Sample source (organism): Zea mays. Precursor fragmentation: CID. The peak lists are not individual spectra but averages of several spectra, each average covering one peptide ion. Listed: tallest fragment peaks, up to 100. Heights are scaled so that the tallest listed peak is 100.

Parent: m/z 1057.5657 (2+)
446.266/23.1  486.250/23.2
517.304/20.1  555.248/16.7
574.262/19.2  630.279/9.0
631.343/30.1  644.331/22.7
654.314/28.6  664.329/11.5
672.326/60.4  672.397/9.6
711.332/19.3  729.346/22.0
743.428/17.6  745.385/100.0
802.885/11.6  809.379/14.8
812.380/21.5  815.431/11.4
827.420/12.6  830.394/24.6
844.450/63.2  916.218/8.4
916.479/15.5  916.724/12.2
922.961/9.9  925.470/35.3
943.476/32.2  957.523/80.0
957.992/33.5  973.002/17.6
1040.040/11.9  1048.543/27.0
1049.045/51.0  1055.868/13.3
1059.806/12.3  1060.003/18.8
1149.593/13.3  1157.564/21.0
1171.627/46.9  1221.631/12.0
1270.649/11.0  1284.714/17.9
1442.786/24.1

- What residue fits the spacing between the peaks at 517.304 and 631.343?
  A difference of 114.039 is observed; it matches asparagine (N), residue mass 114.043.

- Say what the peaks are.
  y4	446.266
y5 +A	517.304
y6 +N	631.343
y7 +N	745.385
y8 +V	844.450
y11 +DVL	1171.627
y12 +I	1284.714
y14 +GT	1442.786
y17 2+ +DTW	922.961
b5	486.250
b6 +W	672.326
b7 +G	729.346
b8 +T	830.394
b9 +I	943.476
b11 +DV	1157.564
b12 +L	1270.649
y8-NH3	827.420
b6-H2O	654.314
b7-H2O	711.332
b8-H2O	812.380
b9-H2O	925.470
a6	644.331
precursor-H2O 2+	1048.543
precursor-NH3 2+	1049.045

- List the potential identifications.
    VAVDTWGTIDVLVNNAGITR 99%

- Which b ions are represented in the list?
  b5, b6, b7, b8, b9, b11 and b12.

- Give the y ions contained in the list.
  y4, y5, y6, y7, y8, y11, y12, y14 and y17.

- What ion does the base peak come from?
  Peak at m/z 745.385, assigned y7: the last 7 residues (NNAGITR), charge 1+.

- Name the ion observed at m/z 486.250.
  m/z 486.250 corresponds to b5, i.e. the first 5 residues (VAVDT), charge 1+.